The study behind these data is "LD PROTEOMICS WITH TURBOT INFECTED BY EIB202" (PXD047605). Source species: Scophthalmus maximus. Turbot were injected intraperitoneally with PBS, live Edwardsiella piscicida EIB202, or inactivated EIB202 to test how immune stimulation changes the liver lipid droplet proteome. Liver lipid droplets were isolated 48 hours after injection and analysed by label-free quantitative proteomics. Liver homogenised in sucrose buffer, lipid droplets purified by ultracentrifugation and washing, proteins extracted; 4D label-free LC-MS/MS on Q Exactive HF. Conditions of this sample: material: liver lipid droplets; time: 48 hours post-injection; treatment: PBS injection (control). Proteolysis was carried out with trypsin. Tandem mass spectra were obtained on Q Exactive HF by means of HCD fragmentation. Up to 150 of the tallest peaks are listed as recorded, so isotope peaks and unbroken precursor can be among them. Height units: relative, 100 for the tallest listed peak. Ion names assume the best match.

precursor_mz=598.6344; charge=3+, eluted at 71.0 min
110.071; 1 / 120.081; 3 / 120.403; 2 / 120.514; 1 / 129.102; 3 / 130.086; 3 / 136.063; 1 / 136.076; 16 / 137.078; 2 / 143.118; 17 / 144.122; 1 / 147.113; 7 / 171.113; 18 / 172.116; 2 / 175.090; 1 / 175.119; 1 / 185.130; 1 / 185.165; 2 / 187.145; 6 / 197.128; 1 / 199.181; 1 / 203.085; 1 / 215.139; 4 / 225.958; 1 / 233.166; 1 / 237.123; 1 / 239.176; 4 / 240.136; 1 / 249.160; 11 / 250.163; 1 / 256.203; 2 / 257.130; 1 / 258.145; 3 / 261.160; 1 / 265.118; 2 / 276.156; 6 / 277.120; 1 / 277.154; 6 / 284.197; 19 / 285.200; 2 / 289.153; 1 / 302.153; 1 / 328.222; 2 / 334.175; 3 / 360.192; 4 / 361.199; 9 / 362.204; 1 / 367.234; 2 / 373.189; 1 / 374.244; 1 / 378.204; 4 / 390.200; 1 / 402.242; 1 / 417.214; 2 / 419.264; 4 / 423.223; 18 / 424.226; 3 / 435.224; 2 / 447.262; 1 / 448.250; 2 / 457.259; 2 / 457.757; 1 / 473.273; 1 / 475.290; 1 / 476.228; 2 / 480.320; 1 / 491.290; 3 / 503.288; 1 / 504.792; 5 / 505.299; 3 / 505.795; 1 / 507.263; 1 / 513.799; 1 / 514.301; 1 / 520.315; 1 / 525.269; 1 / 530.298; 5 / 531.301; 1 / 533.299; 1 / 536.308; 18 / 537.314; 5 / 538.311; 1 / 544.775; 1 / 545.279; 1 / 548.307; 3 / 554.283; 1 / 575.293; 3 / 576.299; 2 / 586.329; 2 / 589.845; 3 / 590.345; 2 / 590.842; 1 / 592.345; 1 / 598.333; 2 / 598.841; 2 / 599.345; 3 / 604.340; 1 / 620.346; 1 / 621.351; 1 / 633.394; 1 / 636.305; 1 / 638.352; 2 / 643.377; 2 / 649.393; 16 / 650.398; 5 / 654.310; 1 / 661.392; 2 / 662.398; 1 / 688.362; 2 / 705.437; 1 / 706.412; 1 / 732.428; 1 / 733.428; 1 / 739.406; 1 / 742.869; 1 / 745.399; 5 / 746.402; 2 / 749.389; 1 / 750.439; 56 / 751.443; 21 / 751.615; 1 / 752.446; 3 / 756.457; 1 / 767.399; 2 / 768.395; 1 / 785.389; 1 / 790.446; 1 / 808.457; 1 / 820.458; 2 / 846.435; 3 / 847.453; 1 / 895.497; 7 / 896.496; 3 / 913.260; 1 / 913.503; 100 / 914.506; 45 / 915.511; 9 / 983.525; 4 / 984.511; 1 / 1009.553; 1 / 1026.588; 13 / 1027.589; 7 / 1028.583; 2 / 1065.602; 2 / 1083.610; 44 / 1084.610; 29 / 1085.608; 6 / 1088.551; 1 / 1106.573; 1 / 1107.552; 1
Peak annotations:
y1 +R 175.119
y2 +W 361.199
y3 +D 476.228
y4 +V 575.293
y6 +GI 745.399
b2 +GI 171.113
b3 +M 302.153
b4 +A 373.189
b8 785.389
y9-H2O 1088.551
y9-H2O^2+ 544.775
a2 143.118
imm(Y) 136.076
imm(Y) 13C 137.078
a2 13C 144.122
b2 13C 172.116
y2 13C 362.204
y9-H2O^2+ 13C 545.279
y4 13C 576.299
y6 13C 746.402
Shortlist: {"GIMALDSPYTGIVDWR": "probable"}
Molecular formula: C81H124N20O24S
Theoretical neutral mass: 1792.8818 Da
Backbone bonds with an ion: 9 of 15
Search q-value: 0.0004
Further peaks fit a co-eluting peptide: LGIYTILFEK, 2+, precursor 598.85. Ions: y1 147.113, y2 276.156, b3 284.197, y3 423.223, b4 447.262, y4 536.308, b5 548.307, y5 649.393, b6 661.392, y6 750.439, y7 913.503, y8 1026.588, y9 1083.610